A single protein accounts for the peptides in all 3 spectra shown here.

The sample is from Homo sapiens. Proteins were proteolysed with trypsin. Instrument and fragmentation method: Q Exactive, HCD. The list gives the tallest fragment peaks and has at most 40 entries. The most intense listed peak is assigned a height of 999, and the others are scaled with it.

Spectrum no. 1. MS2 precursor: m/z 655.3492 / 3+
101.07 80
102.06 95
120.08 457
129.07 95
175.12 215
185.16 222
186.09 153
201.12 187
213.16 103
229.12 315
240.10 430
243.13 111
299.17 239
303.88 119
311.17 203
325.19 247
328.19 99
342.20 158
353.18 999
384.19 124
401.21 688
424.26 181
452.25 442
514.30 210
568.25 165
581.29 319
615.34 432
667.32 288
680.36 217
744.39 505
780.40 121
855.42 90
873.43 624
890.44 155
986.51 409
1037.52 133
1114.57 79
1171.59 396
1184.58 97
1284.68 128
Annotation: 175.12 is y1 +R | 401.21 is y3 +PE | 514.30 is y4 +L | 615.34 is y5 +T | 744.39 is y6 +E | 873.43 is y7 +E | 986.51 is y8 +L | 1114.57 is y9 +Q | 1171.59 is y10 +G | 1284.68 is y11 +I | 240.10 is b2 +(pyro)-QQ | 353.18 is b3 +L | 452.25 is b4 +V | 581.29 is b5 +E | 680.36 is b6 +V | 384.19 is y3-17 | 299.17 is y5-18(2+) | 855.42 is y7-18 | 325.19 is a3 | 424.26 is a4 | 185.16 is int LV-28 | 186.09 is int GQ | 201.12 is int VE-28 | 213.16 is int LV | 229.12 is int VE | 243.13 is int LE | 328.19 is int VEV | 342.20 is int LVE | 101.07 is immonium Q | 102.06 is immonium E
Best match: (pyro)-QQLVEVIGQLEETLPER
Posterior probability: 99%

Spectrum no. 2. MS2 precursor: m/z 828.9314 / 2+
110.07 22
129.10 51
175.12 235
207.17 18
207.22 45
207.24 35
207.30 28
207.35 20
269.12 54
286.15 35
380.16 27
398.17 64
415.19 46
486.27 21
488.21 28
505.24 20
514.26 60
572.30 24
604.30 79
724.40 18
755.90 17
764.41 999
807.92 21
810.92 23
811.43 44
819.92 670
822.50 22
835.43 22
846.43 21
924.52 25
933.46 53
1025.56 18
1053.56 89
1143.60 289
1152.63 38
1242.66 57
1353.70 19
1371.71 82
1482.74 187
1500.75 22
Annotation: 175.12 is y1 +R | 505.24 is y4 +SQD | 604.30 is y5 +V | 846.43 is y7 +LE | 933.46 is y8 +S | 1143.60 is y10 +PI | 572.30 is y10(2+) | 1242.66 is y11 +V | 1371.71 is y12 +E | 764.41 is y13(2+) +R | 286.15 is b2 +ER | 415.19 is b3 +E | 514.26 is b4 +V | 724.40 is b6 +PI | 811.43 is b7 +S | 924.52 is b8 +L | 1053.56 is b9 +E | 1152.63 is b10 +V | 1482.74 is b13 +SQD | 488.21 is y4-17 | 1353.70 is y12-18 | 755.90 is y13-17(2+) | 269.12 is b2-17 | 398.17 is b3-17 | 486.27 is a4 | 1025.56 is a9 | 819.92 is parent-18(2+)
Best match: EREVPISLEVSQDR
Posterior probability: 99%

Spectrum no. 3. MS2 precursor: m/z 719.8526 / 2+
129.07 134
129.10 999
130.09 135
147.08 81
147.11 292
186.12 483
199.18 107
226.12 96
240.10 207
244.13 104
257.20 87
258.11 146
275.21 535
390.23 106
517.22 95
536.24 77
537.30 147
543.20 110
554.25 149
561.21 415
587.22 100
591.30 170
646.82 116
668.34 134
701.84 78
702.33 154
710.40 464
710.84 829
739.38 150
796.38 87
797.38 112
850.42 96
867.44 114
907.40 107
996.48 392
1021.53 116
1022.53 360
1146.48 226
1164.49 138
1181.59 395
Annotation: 147.11 is y1 +K | 275.21 is y2 +K | 390.23 is y3 +D | 537.30 is y4 +F | 668.34 is y5 +M | 739.38 is y6 +A | 867.44 is y7 +Q | 996.48 is y8 +E | 1181.59 is y10 +GK | 591.30 is y10(2+) | 258.11 is b2 +EQ | 1164.49 is b10 | 129.10 is y1-18 | 130.09 is y1-17 | 257.20 is y2-18 | 850.42 is y7-17 | 646.82 is y11-17(2+) | 240.10 is b2-18 | 554.25 is b5-18 | 1146.48 is b10-18 | 710.84 is parent-18(2+) | 186.12 is int GK | 244.13 is int DK
Best match: EQGKEQAMFDKK
Posterior probability: 99%

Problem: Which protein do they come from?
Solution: Synemin (SYNM, O15061).